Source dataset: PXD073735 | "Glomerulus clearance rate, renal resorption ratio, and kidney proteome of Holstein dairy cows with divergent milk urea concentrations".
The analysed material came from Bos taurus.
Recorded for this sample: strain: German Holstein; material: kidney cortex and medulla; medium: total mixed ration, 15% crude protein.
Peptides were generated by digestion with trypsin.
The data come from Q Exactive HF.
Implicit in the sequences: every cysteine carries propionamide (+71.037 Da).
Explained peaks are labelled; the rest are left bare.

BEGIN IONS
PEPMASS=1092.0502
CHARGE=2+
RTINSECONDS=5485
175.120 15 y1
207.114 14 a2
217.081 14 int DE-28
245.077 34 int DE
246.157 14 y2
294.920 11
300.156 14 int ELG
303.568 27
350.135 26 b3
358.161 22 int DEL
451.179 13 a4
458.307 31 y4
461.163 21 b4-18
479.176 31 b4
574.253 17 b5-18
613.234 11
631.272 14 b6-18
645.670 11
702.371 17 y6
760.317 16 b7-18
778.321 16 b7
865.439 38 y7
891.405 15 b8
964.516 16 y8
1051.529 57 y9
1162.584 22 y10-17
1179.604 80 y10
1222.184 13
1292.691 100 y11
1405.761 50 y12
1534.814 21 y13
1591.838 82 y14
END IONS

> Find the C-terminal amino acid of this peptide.
Arginine [R].

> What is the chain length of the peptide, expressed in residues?
It contains 19 residues.

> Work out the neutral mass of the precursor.
Neutral mass: 2182.086 Da; formula: (m/z − 1.00728) × 2.

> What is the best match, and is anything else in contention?
SFDELGEIIQSVYEDLVAR
Est. probability: 99%
Next best: nothing close

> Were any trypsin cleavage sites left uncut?
None present.

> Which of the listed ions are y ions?
y1, y2, y4, y6, y7, y8, y9, y10, y11, y12, y13 and y14.

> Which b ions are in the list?
b3, b4, b7 and b8.

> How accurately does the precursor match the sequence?
Computed m/z 1092.0470, giving +3.0 ppm error.